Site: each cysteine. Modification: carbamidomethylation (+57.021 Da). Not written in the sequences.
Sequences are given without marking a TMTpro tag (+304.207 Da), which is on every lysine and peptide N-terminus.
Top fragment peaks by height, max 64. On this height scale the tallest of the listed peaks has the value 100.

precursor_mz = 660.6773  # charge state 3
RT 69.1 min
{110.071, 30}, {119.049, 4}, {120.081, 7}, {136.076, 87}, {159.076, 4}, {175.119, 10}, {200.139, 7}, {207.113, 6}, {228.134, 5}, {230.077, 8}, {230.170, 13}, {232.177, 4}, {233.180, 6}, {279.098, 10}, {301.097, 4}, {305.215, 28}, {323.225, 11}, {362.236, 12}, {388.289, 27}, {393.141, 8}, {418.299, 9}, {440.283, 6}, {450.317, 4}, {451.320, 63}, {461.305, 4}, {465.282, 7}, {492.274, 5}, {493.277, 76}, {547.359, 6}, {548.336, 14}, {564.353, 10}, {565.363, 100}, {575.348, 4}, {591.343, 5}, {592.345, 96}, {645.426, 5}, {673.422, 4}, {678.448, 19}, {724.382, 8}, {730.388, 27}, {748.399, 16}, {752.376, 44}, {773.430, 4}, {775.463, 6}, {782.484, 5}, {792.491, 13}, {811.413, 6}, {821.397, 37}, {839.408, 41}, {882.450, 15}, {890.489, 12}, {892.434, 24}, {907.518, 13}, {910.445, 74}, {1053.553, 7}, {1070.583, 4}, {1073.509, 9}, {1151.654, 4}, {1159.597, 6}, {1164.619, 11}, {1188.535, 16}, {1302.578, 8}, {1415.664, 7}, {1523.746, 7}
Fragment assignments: {"imm Y": 136.08, "SA internal": 159.08, "NL-CO internal": 200.14, "NL internal": 228.13, "DN internal": 230.08, "YD internal": 279.10, "tag ion": 305.22, "b1": 362.24, "YDN internal": 393.14, "y1": 451.32, "a2": 465.28, "b2": 493.28, "y2-NH3": 548.34, "a3": 564.35, "y2": 565.36, "b3": 592.35, "y3": 678.45, "a4": 724.38, "b4": 752.38, "y4-NH3": 775.46, "y4": 792.49, "a5": 811.41, "b5-H2O": 821.40, "b5": 839.41, "a6": 882.45, "y5-NH3": 890.49, "b6-H2O": 892.43, "y5": 907.52, "b6": 910.45, "y6-NH3": 1053.55, "y6": 1070.58, "b7": 1073.51, "b8": 1188.54, "b9": 1302.58, "b10": 1415.66}
First choice: GMVCSAYDNLNK
Estimated confidence: very high
Alternative assignments: none
Modifications: only the fixed ones
Elemental formula: C72[13C]14H140N18[15N]4O26S2
Theoretical neutral mass: 1979.0102 Da
Precursor mass error: -0.0 ppm
Bonds covered: 11 of 11
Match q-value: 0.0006
Protein match: Mitogen-activated protein kinase 1 (Mapk1, P63086)
Taxon: Rattus norvegicus
Neutral mass: 1979.010 Da
Termini: one end was not made by the enzyme
Order not fixed by the main ion series: none

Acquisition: The sample was taken from Rattus norvegicus. Proteins were proteolysed with trypsin. Instrument for these spectra: Q Exactive HF.